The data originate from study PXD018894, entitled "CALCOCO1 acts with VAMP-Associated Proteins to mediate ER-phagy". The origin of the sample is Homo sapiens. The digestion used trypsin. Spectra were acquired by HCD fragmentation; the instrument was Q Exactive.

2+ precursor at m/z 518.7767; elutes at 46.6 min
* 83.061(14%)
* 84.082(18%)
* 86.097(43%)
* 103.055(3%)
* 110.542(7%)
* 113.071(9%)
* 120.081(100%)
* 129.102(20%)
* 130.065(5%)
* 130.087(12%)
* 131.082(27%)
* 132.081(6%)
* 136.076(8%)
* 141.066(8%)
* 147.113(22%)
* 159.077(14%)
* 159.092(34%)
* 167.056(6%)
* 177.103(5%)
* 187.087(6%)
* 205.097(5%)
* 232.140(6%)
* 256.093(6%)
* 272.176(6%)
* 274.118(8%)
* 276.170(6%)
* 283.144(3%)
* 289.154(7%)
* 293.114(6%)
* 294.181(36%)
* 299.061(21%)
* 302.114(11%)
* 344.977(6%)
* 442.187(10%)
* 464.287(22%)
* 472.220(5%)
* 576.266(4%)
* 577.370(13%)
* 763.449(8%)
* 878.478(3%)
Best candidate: ASDWIGIFK
Confidence: 99%
Alternatives: none
PTMs: none | Molecular formula: C50H73N11O13 | Calculated monoisotopic mass: 1035.5389 Da | Explained intensity: 74% | Cleavages seen: 6 of 8 | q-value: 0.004 | Organism: Homo sapiens
Peak labels:
* 83.061(14%) [?]
* 84.082(18%) [imm. K-NH3]
* 86.097(43%) [imm. L/I]
* 103.055(3%) [?]
* 110.542(7%) [?]
* 113.071(9%) [?]
* 120.081(100%) [imm. F]
* 129.102(20%) [y(1)-H2O]
* 130.065(5%) [?]
* 130.087(12%) [y(1)-NH3]
* 131.082(27%) [a(2)]
* 132.081(6%) [?]
* 136.076(8%) [?]
* 141.066(8%) [b(2)-H2O]
* 147.113(22%) [y(1)]
* 159.077(14%) [b(2)]
* 159.092(34%) [imm. W]
* 167.056(6%) [?]
* 177.103(5%) [?]
* 187.087(6%) [?]
* 205.097(5%) [?]
* 232.140(6%) [?]
* 256.093(6%) [b(3)-H2O]
* 272.176(6%) [?]
* 274.118(8%) [internal DW-CO]
* 276.170(6%) [y(2)-H2O]
* 283.144(3%) [?]
* 289.154(7%) [?]
* 293.114(6%) [?]
* 294.181(36%) [y(2)]
* 299.061(21%) [?]
* 302.114(11%) [internal DW]
* 344.977(6%) [?]
* 442.187(10%) [?]
* 464.287(22%) [y(4)]
* 472.220(5%) [internal DWIG]
* 576.266(4%) [?]
* 577.370(13%) [y(5)]
* 763.449(8%) [y(6)]
* 878.478(3%) [y(7)]